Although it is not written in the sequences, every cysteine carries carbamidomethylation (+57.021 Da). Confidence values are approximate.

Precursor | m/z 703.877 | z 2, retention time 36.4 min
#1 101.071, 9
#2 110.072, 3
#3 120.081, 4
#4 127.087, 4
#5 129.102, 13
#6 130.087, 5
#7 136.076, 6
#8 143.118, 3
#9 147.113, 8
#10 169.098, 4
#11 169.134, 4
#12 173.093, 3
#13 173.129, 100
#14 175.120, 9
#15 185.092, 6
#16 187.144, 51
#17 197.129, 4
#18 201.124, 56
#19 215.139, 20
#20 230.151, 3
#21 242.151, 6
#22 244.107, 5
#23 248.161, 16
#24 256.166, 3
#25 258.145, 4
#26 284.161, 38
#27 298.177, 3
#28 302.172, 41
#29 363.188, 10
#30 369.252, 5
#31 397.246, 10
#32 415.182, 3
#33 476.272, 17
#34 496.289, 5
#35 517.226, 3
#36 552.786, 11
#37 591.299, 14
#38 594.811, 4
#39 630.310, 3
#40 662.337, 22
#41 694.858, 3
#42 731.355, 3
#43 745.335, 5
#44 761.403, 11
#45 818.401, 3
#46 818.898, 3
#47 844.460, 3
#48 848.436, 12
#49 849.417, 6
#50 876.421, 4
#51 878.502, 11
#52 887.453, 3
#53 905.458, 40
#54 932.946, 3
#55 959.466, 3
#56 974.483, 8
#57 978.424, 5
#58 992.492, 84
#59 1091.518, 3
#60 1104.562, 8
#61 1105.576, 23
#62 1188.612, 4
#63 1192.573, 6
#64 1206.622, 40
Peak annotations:
147.113,y1 +K
248.161,y2 +T
363.188,y3 +D
476.272,y4 +L
591.299,y5 +D
662.337,y6 +A
761.403,y7 +V
848.436,y8 +S
905.458,y9 +G
992.492,y10 +S
1105.576,y11 +L
1206.622,y12 +T
201.124,b2 +TV
302.172,b3 +T
129.102,y1-18
130.087,y1-17
230.151,y2-18
887.453,y9-18
974.483,y10-18
1188.612,y12-18
594.811,y12-18(2+)
284.161,b3-18
397.246,b4-18
173.129,a2
187.144,internal-TL-28
197.129,internal-TL-18
215.139,internal-TL
258.145,internal-LSG
415.182,internal-ADLD
Possible peptides:
1. TVTLSGSVADLDTK - 99%
Modifications: none
Calculated mass: 1405.7300 Da
Bond coverage: 12 of 13
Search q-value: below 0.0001
Neutral mass: 1405.739 Da
Order taken from the database: T1-V2

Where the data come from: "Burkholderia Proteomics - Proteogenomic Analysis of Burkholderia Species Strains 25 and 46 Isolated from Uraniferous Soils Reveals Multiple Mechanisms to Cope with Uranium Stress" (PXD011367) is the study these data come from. The sample under study is from Burkholderia sp. H5.7(2011). Sample details: strain: SRS-46; genome: SAMN08567954; material: cells; treatment: untreated (no uranium); dose: 0 µM uranium; time: 1 day; medium: 4 M medium with 0.04% yeast extract. The peptides result from digestion with trypsin. Run on Q Exactive.